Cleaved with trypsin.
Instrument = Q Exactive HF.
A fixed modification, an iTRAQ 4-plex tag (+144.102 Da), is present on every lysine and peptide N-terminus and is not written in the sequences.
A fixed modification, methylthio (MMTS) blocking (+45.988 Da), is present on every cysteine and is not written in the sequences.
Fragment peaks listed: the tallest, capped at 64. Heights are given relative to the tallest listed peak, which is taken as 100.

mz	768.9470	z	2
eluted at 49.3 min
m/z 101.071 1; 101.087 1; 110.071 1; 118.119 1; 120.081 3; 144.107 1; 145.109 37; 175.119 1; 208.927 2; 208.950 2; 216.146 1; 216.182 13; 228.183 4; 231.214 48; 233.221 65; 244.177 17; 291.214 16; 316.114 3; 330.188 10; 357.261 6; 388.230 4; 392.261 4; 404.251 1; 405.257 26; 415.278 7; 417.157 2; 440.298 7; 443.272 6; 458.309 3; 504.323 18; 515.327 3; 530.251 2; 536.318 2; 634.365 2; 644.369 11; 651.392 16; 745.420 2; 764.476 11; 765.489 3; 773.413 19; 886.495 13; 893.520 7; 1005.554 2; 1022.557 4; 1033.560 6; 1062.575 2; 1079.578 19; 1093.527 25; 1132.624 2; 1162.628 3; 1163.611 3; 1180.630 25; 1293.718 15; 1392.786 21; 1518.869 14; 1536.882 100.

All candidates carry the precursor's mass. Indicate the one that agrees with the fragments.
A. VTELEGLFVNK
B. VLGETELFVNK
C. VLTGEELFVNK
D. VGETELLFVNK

Choose C, VLTGEELFVNK.

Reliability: 0.99
Interpreted peaks: 120.081: imm(F), 145.109: intact tag, 216.182: a1, 244.177: b1, 291.214: y1, 316.114: internal-GEE, 357.261: b2, 388.230: y2-NH3, 405.257: y2, 417.157: internal-TGEE, 440.298: b3-H2O, 458.309: b3, 504.323: y3, 515.327: b4, 634.365: y4-NH3, 644.369: b5, 651.392: y4, 745.420: a6, 764.476: y5, 773.413: b6, 886.495: b7, 893.520: y6, 1022.557: y7, 1033.560: b8, 1079.578: y8, 1132.624: b9, 1162.628: y9-H2O, 1163.611: y9-NH3, 1180.630: y9, 1293.718: y10, 1536.882: prec